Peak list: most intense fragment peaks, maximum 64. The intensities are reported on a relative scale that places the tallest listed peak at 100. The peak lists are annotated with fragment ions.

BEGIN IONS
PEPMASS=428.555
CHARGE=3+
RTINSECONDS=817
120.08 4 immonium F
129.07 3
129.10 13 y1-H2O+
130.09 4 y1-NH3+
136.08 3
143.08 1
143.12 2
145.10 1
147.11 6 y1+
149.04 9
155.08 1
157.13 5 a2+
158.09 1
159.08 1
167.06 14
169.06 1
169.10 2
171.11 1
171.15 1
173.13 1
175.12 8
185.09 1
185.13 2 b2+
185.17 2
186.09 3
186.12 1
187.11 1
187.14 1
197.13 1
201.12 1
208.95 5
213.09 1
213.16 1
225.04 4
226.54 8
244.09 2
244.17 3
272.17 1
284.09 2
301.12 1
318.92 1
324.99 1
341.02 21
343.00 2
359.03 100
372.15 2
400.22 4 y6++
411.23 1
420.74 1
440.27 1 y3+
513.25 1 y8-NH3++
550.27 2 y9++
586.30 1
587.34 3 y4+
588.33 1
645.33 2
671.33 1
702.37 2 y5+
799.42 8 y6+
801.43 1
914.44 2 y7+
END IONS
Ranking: {"LAGQDPDFHRK": 0.99}
Modified residues: none; Formula: C56H86N18O17; Theoretical neutral mass: 1282.6418 Da; Bond coverage: 7 of 10; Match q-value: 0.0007

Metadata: Sample details: material: tomb wall material. Proteolysis: trypsin. Analysis was carried out on Orbitrap Exploris 480.